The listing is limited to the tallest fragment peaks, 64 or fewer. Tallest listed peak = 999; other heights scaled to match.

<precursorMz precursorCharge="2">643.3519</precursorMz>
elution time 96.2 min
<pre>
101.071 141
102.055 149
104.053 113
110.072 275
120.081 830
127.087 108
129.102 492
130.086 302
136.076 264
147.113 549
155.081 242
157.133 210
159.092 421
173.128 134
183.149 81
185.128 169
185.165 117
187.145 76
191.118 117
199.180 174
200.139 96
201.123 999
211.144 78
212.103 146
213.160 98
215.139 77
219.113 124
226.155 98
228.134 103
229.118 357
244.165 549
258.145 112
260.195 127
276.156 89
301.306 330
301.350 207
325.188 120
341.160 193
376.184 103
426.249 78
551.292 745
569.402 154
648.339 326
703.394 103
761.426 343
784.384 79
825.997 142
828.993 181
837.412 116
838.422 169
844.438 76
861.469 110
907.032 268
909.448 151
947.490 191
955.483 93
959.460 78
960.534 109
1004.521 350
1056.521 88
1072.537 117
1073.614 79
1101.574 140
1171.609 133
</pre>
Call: LAPGWLMQLEK
Estimated confidence: firm, 99%
Calculated monoisotopic mass: 1284.6900 Da | Mass error: -0.6 ppm | Explained intensity: 36% | Bond coverage: 6 of 10 | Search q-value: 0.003 | From protein: Cytoplasmic dynein 1 heavy chain 1 (Dync1h1, Q9JHU4) | Location: 4099-4109 | Organism: Mus musculus | Cleavage: one end was not made by the enzyme | Order taken from the database: L1-A2, G4-W5, M7-L9
Labelled peaks:
* 101.071 = Imm-Q
* 102.055 = Imm-E
* 104.053 = Imm-M
* 129.102 = y1-H2O
* 130.086 = y1-NH3
* 147.113 = y1
* 157.133 = a2
* 159.092 = Imm-W
* 185.128 = b2
* 258.145 = y2-H2O
* 276.156 = y2
* 341.160 = int. PGW
* 551.292 = y9++
* 648.339 = y5
* 761.426 = y6
* 1004.521 = y8
* 1101.574 = y9

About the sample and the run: The sample was obtained from Mus musculus. Sample details: strain: C57BL/10J; extract: SDS lysate, MED FASP LysC and trypsin digest. Enzyme: trypsin. Mass spectrometer Q Exactive HF, fragmentation HCD.